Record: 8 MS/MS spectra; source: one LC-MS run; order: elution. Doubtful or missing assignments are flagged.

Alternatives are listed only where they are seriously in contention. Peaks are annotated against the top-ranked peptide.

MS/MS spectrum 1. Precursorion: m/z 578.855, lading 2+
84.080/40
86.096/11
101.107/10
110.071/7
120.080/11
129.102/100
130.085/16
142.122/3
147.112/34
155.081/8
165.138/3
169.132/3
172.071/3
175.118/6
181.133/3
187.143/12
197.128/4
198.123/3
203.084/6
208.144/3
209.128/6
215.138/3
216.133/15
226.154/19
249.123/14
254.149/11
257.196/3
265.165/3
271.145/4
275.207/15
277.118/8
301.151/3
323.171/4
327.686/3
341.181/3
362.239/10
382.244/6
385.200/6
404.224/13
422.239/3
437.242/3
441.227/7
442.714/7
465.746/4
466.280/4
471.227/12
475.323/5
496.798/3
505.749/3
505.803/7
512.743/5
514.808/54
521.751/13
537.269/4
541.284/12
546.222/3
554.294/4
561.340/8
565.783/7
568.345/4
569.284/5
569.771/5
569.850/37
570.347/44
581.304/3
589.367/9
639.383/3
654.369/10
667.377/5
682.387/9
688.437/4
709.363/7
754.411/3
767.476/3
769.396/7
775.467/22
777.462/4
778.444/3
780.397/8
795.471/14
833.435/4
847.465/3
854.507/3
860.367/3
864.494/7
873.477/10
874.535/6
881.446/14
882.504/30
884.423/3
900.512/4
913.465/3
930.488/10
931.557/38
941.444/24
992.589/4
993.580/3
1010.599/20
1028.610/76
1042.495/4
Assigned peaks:
- y1-18, 129.102
- y10, 1028.610
- y10^2+, 514.808
- precursor-17^2+, 570.347
- immonium K-17, 84.080
- y9, 931.557
- precursor-18^2+, 569.850
- y1, 147.112
- b9, 882.504
- y7, 775.467
- b10, 1010.599
- b2, 226.154
- y1-17, 130.085
- internal SK, 216.133
- y2, 275.207
- b8, 795.471
- internal PGV, 254.149
- immonium L/I, 86.096
- a1, 101.107
- y3, 362.239
- y5, 589.367
- b7, 682.387
- internal PG, 155.081
- b10^2+, 505.803
- b9-18, 864.494
- b4, 382.244
- y8, 874.535
- b2-17, 209.128
- y4, 475.323
- b10-18, 992.589
- b6, 568.345
- internal PGVSVN, 554.294
- y9^2+, 466.280
- y6, 688.437
- b8-18, 777.462
- internal SVN, 301.151
- b10-17, 993.580
- a8, 767.476
- b2-18, 208.144
- b8-17, 778.444
- b10-18^2+, 496.798
- internal PGVS, 341.181
- internal SK-18, 198.123
- b3-18, 265.165
- y2-18, 257.196
- a9, 854.507
Interpretation: KPGVSVNLSKK, high
Neutral mass: 1155.695 Da | Order not fixed by the main ion series: none

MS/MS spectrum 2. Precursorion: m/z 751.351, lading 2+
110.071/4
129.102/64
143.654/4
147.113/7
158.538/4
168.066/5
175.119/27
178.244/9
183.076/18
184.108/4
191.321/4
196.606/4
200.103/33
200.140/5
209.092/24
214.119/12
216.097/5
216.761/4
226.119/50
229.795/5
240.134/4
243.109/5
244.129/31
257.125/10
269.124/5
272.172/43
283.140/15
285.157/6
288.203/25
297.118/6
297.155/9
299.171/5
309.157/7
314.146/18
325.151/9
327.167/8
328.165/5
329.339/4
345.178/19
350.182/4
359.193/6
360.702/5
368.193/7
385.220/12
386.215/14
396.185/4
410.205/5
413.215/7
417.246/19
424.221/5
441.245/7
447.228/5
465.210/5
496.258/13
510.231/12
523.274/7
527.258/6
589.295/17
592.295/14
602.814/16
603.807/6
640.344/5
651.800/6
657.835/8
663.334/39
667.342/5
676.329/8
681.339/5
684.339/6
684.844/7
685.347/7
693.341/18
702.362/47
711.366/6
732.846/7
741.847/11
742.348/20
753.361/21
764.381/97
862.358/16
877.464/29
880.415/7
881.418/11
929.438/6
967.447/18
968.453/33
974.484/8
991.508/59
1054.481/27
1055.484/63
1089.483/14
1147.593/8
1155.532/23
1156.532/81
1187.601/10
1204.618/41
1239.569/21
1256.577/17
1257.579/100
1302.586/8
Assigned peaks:
- y7-98, 764.381
- y9-98, 991.508
- precursor-98^2+, 702.362
- y2, 272.172
- y12-98, 1204.618
- y6-98, 663.334
- b2, 200.103
- y8-98, 877.464
- y1, 175.119
- precursor-18^2+, 742.348
- b4, 314.146
- b2-17, 183.076
- y7, 862.358
- y12-98^2+, 602.814
- y9, 1089.483
- y3, 386.215
- y5-98, 592.295
- y9-98^2+, 496.258
- a5, 385.220
- internal GGV, 214.119
- b6-17, 510.231
- b3, 257.125
- y11-98, 1147.593
- y12, 1302.586
- y4, 523.274
- b5, 413.215
- b4-17, 297.118
- b6, 527.258
- y12^2+, 651.800
- b7, 640.344
- internal QGG, 243.109
- b5-17, 396.185
- immonium H, 110.071
Interpretation: AQGGVNITAS[Phospho]HNPR, high
Neutral mass: 1500.687 Da | Order not fixed by the main ion series: A1-Q2, T8-S10

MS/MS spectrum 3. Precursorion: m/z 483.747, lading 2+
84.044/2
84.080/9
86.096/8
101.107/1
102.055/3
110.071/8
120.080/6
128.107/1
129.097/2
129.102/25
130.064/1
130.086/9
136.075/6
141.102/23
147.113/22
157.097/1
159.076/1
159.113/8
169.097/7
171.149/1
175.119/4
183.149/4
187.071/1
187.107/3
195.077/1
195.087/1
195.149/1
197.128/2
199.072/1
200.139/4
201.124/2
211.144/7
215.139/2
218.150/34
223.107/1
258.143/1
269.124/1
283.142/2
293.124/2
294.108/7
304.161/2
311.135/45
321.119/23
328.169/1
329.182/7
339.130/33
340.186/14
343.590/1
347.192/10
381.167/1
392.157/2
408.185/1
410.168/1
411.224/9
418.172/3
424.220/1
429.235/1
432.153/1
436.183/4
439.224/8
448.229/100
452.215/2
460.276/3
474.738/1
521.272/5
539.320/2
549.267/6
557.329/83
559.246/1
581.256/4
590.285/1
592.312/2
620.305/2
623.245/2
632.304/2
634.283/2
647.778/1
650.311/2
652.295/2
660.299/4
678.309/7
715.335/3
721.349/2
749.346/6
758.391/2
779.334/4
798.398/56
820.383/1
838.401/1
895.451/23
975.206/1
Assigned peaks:
- y9^2+, 448.229
- y5, 557.329
- y8, 798.398
- y2, 218.150
- internal PD[Dehydrated]GS, 339.130
- y1-18, 129.102
- y9, 895.451
- a2, 141.102
- y1, 147.113
- internal PLE, 340.186
- y3, 347.192
- y1-17, 130.086
- internal PLEA, 411.224
- immonium K-17, 84.080
- y9-18^2+, 439.224
- immonium L/I, 86.096
- y3-18, 329.182
- internal PL, 211.144
- b2, 169.097
- internal PD[Dehydrated]GSPL, 549.267
- b8, 749.346
- internal PD[Dehydrated]GSP, 436.183
- y2-18, 200.139
- internal PL-28, 183.149
- y4, 460.276
- immonium E, 102.055
- b5-18, 392.157
- y5-18, 539.320
- b7, 620.305
- a8, 721.349
- immonium E-18, 84.044
- a7, 592.312
- y2-17, 201.124
- immonium K, 101.107
- b9, 820.383
- b5, 410.168
- internal PD[Dehydrated], 195.077
- precursor-18^2+, 474.738
Interpretation: APD[Dehydrated]GSPLEAK, low; alternatively APDGS[Dehydrated]PLEAK, very low
The fragments leave the site open.
Neutral mass: 965.479 Da

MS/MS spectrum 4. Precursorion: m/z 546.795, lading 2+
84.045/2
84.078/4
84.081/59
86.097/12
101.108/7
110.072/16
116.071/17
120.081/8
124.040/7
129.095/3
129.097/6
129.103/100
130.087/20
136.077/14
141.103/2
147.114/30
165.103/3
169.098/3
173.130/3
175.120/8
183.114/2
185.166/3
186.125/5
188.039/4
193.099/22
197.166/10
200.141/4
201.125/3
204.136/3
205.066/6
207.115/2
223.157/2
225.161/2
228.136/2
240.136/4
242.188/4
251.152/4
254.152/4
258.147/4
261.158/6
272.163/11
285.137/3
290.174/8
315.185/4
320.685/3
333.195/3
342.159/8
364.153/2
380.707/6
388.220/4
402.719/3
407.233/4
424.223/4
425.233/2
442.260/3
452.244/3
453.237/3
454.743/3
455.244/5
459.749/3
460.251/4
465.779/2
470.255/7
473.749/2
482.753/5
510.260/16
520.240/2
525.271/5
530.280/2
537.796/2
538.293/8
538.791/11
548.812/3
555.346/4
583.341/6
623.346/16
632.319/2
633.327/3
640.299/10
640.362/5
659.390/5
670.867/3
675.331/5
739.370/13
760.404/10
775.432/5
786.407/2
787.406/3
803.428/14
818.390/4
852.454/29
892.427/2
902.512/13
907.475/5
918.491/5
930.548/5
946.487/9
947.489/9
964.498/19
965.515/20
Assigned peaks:
- y1-18, 129.103
- immonium K-17, 84.081
- y1, 147.114
- y1-17, 130.087
- y8, 964.498
- y5, 623.346
- immonium H, 110.072
- y4, 510.260
- immonium Y, 136.077
- b7, 803.428
- immonium L/I, 86.097
- precursor-17^2+ 13C, 538.791
- y2-18, 272.163
- y6, 760.404
- b8 13C, 947.489
- b8, 946.487
- internal GFH, 342.159
- y2, 290.174
- immonium F, 120.081
- precursor-17^2+, 538.293
- b4, 470.255
- a1, 101.108
- b5, 583.341
- y6^2+, 380.707
- y8^2+, 482.753
- a7, 775.432
- b2, 186.125
- internal GFHL, 455.244
- a8, 918.491
- y7, 907.475
- b6, 640.362
- b3-18, 315.185
- a5, 555.346
- b3, 333.195
- b6^2+, 320.685
- y3, 453.237
- b2-17, 169.098
- b4-18, 452.244
- a4, 442.260
- b7-17, 786.407
- b8^2+, 473.749
- precursor-18^2+, 537.796
- internal GYE[Methyl], 364.153
Interpretation: KGFHLGYE[Methyl]K, fairly high
Neutral mass: 1091.575 Da | Order not fixed by the main ion series: none

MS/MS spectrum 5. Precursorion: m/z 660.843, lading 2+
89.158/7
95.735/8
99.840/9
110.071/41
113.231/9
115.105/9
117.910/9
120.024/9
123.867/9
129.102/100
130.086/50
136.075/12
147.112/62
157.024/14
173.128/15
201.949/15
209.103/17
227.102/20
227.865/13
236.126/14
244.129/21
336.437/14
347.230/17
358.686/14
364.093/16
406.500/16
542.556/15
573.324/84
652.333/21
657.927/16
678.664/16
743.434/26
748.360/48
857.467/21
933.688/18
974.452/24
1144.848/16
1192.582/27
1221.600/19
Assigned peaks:
- y1-18, 129.102
- y5, 573.324
- y1, 147.112
- y1-17, 130.086
- b7, 748.360
- y11, 1192.582
- y7, 743.434
- b9, 974.452
- b2, 244.129
- precursor-17^2+, 652.333
- y8, 857.467
- b2-17, 227.102
- y3, 347.230
- immonium Y, 136.075
Interpretation: KDGYNGLPETVK, high
Protein match: Uncharacterized protein (CUB97_08005, A0A2D3M5J7) | Neutral mass: 1319.671 Da | Order not fixed by the main ion series: G3-Y4, G6-L7, P8-E9, T10-V11

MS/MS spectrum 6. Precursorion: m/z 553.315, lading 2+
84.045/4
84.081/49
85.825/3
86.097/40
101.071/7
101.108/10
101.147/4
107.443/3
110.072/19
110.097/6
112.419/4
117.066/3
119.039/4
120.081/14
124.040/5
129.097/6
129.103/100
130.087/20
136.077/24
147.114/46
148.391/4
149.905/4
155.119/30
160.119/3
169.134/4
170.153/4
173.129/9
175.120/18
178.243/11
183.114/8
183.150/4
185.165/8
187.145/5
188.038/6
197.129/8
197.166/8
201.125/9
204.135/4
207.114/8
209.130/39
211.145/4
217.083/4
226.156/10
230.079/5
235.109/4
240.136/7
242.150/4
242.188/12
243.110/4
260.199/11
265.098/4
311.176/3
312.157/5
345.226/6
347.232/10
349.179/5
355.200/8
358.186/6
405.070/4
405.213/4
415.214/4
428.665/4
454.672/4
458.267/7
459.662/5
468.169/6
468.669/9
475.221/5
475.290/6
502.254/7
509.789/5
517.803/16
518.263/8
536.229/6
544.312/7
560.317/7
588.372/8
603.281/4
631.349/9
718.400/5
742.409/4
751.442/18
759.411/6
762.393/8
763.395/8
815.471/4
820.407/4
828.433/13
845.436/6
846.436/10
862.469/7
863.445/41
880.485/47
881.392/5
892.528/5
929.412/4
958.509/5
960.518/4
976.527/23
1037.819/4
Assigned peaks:
- y1-18, 129.103
- immonium K-17, 84.081
- y7, 880.485
- y1, 147.114
- y7-17, 863.445
- immonium L/I, 86.097
- b2-17, 209.130
- immonium Y, 136.077
- y1-17, 130.087
- y6, 751.442
- b7-18, 828.433
- y2-18, 242.188
- y2, 260.199
- immonium K, 101.108
- y3, 347.232
- b7, 846.436
- b2, 226.156
- b5, 631.349
- y5, 588.372
- b4, 518.263
- b3, 355.200
- precursor-18^2+, 544.312
- y4-17, 458.267
- immonium Q, 101.071
- y7-18, 862.469
- b6, 759.411
- y4, 475.290
- internal YLQ, 405.213
- immonium E-18, 84.045
- b7-17^2+, 415.214
Interpretation: [Delta:H(2)C(2)]-AKEYLQSIK, fairly high
Neutral mass: 1104.615 Da | Order not fixed by the main ion series: A1-K2

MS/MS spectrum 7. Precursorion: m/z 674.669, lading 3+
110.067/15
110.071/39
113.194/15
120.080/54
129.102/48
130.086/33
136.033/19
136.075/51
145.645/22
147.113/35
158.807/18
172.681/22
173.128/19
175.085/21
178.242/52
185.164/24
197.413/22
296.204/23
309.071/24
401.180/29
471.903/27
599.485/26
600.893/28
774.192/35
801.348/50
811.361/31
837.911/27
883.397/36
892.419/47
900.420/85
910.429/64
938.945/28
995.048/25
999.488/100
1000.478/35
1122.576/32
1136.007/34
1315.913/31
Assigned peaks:
- y9, 999.488
- y8, 900.420
- b7, 910.429
- immonium F, 120.080
- immonium Y, 136.075
- y7, 801.348
- y1-18, 129.102
- b7-18, 892.419
- immonium H, 110.071
- y8-17, 883.397
- y1, 147.113
- y1-17, 130.086
- b9, 1122.576
- b6, 811.361
- y7^2+, 401.180
Interpretation: [Acetyl]-TDFKYNVIVVNNHSSDK, very low
Neutral mass: 2020.985 Da

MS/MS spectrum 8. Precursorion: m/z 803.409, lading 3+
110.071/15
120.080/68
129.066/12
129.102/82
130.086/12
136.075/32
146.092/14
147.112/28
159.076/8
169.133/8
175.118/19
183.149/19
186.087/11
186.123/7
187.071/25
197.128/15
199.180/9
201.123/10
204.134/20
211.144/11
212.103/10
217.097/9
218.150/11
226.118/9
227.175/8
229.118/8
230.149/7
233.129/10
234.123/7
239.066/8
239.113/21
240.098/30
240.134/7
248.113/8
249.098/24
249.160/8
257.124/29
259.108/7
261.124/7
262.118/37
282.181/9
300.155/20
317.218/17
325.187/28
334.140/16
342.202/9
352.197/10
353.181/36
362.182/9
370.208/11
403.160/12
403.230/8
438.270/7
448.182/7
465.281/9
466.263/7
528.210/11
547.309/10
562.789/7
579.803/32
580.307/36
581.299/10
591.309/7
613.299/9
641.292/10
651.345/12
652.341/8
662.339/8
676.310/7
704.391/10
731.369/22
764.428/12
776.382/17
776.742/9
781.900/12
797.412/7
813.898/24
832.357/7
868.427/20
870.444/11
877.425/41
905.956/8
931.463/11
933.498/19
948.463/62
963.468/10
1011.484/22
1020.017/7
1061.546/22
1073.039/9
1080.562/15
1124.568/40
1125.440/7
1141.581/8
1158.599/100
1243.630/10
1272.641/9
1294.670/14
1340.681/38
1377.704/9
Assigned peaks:
- y1-18, 129.102
- y10, 1124.568
- b3-17, 353.181
- b5-18, 580.307
- b2-17, 240.098
- b2, 257.124
- y1, 147.112
- y15^2+, 813.898
- y9, 1011.484
- y7, 731.369
- b2-18, 239.113
- y8, 868.427
- internal IDA, 300.155
- y14-18^2+, 776.382
- immonium H, 110.071
- y12, 1294.670
- y15-64^2+, 781.900
- b7-18, 764.428
- y1-17, 130.086
- b6-18, 651.345
- y2, 218.150
- y16^2+, 870.444
- b3, 370.208
- y18^2+, 963.468
- b3-18, 352.197
- b5-17, 581.299
- y2-17, 201.123
- internal IID, 342.202
- y13-64, 1377.704
- b4-18, 465.281
- y4, 403.230
- y17^2+, 905.956
- y19^2+, 1020.017
- b4-17, 466.263
- precursor-18^3+, 797.412
- y10^2+, 562.789
Interpretation: QQIIDAIGQM[Oxidation]GIIE[Methyl]HAQENAAK, fairly high
Neutral mass: 2407.205 Da | Order not fixed by the main ion series: G8-M10, G11-I12, A16-E18, N19-A20

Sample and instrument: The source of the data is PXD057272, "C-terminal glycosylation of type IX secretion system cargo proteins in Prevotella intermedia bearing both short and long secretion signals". The sample comes from Prevotella intermedia ATCC 25611 = DSM 20706. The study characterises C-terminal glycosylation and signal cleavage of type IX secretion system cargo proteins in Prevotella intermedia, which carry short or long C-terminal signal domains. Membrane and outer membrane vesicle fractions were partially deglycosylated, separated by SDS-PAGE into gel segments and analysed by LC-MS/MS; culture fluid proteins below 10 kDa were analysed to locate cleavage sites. Conditions of this sample: strain: ATCC 25611; medium: brain-heart infusion and tryptic soy broth with hemin, vitamin K and cysteine; time: 24 h growth. The proteins underwent trypsin digestion. Instrument = Orbitrap Fusion Lumos.